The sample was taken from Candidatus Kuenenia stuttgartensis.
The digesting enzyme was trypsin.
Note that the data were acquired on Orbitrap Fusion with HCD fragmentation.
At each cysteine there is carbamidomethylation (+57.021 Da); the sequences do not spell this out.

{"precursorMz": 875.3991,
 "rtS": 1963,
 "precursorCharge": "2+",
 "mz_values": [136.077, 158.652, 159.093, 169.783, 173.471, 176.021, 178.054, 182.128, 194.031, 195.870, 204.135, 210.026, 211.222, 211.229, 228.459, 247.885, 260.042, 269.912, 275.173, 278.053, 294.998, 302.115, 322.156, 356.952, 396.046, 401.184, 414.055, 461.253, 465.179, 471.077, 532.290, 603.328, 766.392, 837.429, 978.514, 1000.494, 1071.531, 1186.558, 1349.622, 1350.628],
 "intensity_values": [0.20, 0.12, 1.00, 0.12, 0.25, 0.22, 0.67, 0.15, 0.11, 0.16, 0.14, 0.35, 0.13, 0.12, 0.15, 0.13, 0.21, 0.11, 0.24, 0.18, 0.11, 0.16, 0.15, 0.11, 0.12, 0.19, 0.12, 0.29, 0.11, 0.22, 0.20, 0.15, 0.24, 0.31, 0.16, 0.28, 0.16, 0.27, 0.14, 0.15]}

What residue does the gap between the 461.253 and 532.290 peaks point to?
Spacing 71.037 -> alanine (A), residue mass 71.037.

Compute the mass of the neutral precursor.
1748.784 Da [(m/z − 1.00728) × 2].

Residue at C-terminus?
It is lysine (K).

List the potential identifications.
1) VDWYDAYAYAAWAGK (prob. 99%)

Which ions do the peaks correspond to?
204.135 -> y2, 275.173 -> y3, 461.253 -> y4, 532.290 -> y5, 603.328 -> y6, 766.392 -> y7, 837.429 -> y8, 1000.494 -> y9, 1071.531 -> y10, 1186.558 -> y11, 1349.622 -> y12, 401.184 -> b3, 302.115 -> DW internal, 465.179 -> DWY internal, 136.077 -> imm(Y), 159.093 -> imm(W), 1350.628 -> y12 isotope

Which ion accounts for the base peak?
The peak at m/z 159.093 is imm(W): the immonium ion of tryptophan.

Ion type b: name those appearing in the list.
b3.